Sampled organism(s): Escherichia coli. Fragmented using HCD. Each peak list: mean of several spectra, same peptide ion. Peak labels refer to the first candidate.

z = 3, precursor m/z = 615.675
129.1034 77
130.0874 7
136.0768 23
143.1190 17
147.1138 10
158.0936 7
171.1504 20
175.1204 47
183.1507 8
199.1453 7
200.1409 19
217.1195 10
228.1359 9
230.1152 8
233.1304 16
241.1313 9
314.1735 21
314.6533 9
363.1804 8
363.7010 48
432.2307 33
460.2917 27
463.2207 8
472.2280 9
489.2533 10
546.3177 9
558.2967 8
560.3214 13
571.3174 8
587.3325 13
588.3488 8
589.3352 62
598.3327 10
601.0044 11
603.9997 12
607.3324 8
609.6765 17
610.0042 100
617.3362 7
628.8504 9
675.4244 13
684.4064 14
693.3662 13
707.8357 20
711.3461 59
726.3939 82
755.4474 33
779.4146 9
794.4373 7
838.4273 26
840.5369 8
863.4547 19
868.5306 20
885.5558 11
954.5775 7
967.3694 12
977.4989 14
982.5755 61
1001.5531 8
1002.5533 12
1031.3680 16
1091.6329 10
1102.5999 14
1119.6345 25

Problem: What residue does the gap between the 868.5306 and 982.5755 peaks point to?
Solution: The gap equals 114.0449 and corresponds to asparagine (N), which has a residue mass of 114.0429.

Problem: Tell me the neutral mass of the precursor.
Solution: Neutral mass: 1844.003 Da; formula: (m/z − 1.00728) × 3.

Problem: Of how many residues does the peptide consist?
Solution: Its length is 16 residues.

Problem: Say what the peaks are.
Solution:
* 610.0042 = precursor-NH3^3
* 726.3939 = y6
* 589.3352 = y5
* 982.5755 = b9
* 363.7010 = y6^2
* 175.1204 = y1
* 755.4474 = b7
* 432.2307 = y7^2
* 460.2917 = y4
* 1119.6345 = b10
* 868.5306 = b8
* 863.4547 = y7
* 200.1409 = int LN-CO
* 609.6765 = precursor-H2O^3
* 684.4064 = b6
* 1102.5999 = b10-NH3
* 977.4989 = y8
* 560.3214 = b10^2
* 693.3662 = b12^2
* 1091.6329 = a10
* 489.2533 = y8^2
* 241.1313 = b2-NH3
* 628.8504 = b11^2
* 228.1359 = int LN
* 779.4146 = b14^2
* 840.5369 = a8
* 954.5775 = a9
* 794.4373 = y14^2
* 158.0936 = y1-NH3

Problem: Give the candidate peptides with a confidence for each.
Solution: TRELLAALNHHETALR (confident)

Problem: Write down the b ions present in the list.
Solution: b6, b7, b8, b9, b10, b11, b12 and b14.

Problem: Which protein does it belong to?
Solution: Porphobilinogen deaminase (hemC, P06983), residues 212 to 227.